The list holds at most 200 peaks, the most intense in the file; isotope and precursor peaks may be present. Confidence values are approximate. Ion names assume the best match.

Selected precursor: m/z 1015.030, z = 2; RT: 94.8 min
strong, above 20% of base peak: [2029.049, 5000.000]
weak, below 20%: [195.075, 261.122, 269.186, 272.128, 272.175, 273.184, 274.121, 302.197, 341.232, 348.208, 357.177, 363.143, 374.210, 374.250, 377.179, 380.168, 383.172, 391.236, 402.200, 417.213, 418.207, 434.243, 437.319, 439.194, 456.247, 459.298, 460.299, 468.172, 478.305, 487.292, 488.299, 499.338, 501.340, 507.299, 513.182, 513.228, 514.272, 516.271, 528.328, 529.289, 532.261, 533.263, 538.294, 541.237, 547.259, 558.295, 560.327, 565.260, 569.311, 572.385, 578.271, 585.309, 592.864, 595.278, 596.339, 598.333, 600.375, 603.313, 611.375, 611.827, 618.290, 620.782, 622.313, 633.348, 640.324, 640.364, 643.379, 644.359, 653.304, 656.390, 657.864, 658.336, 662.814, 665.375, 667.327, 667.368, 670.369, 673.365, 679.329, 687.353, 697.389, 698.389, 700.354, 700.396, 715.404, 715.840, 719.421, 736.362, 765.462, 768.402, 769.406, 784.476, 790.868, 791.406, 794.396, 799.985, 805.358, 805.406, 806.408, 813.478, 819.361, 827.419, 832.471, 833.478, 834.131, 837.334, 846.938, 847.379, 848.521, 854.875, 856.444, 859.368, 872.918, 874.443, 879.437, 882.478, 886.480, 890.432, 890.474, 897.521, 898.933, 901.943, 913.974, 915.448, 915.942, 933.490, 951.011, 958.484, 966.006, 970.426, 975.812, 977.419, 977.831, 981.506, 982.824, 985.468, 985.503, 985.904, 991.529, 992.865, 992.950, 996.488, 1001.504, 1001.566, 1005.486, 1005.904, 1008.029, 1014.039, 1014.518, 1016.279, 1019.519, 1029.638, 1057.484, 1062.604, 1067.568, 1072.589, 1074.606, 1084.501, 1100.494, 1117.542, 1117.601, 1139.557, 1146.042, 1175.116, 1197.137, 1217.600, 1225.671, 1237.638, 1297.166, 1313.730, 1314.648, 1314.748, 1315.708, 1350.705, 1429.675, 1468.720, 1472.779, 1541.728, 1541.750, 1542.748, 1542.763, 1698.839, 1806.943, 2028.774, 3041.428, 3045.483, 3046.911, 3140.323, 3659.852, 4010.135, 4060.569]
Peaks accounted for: 261.12 (b2); 374.21 (b3); 434.24 (y3-NH3); 459.30 (a4); 487.29 (b4); 488.30 (b4 iso1); 598.33 (y4); 600.38 (b5); 697.39 (b6-H2O); 698.39 (b6-H2O iso1); 715.40 (b6); 856.44 (y6-H2O); 874.44 (y6); 933.49 (y16^2+); 1217.60 (y10); 1314.65 (y11); 1429.68 (y12); 1542.76 (y13); 2029.05 (prec)
Leading candidate: YPLIIDPSGQAFEFLYR
ID confidence: 90%
PTMs: none | Neutral mass: 2028.045 Da

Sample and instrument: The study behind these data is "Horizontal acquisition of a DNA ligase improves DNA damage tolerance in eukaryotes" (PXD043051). The sample was obtained from Adineta vaga. Conditions of this sample: material: whole animal soluble protein extract. The proteins underwent trypsin digestion. The instrument used was timsTOF Pro.